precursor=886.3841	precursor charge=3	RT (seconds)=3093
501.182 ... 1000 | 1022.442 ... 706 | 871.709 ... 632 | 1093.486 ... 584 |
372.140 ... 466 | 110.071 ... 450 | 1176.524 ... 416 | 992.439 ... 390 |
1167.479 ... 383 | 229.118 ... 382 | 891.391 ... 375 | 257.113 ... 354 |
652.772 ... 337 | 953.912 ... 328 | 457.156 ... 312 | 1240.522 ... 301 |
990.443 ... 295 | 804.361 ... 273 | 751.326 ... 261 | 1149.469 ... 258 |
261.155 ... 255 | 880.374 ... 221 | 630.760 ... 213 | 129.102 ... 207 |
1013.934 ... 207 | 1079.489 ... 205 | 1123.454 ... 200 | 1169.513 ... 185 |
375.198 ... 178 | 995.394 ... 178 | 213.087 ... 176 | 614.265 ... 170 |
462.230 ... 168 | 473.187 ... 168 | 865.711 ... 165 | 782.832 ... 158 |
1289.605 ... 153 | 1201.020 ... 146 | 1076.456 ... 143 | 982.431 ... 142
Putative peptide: (+26)-TEDEIHEDTAHLM(ox)TTSNNNSNNK
Chance of being right: 85%
Alternatives: other - 15%
Modifications: an acetaldehyde adduct on the N-terminus and oxidation on M13
Calculated mass: 2656.1307 Da
Mass error: -0.1 ppm
Share of listed intensity explained: 82%
Bond coverage: 17 of 22
From protein: Shugoshin (SGO1, Q08490)
Location: 450-472
Stretches of unproven order: T1-E2, T9-A10, N22-K23
Annotated peaks:
110.071 immonium H
129.102 y1-H2O
229.118 a2
257.113 b2
261.155 y2
372.140 b3
375.198 y3
462.230 y4
473.187 a4
501.182 b4
614.265 b5
652.772 b11^2
751.326 b6
782.832 b13^2
804.361 y7
880.374 b7
891.391 y8
953.912 y17^2
990.443 y18-CH4SO^2
992.439 y9
995.394 b8
1013.934 y18-NH3^2
1022.442 y18^2
1076.456 y10-NH3
1093.486 y10
1149.469 b10-H2O
1167.479 b10
1176.524 y11-CH4SO
1201.020 y21^2
1240.522 y11
1289.605 y12-CH4SO

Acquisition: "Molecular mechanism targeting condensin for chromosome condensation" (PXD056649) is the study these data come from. Species sampled: Saccharomyces cerevisiae. Experimental condition: material: recombinant Sgo1 (350-590) with Ycg1 (6-932, delta 499-555)-Brn1 (384-529); treatment: BS3 crosslinking; extract: gel band, trypsin digest. Enzyme used for proteolysis: trypsin. Acquired on Orbitrap Fusion Lumos.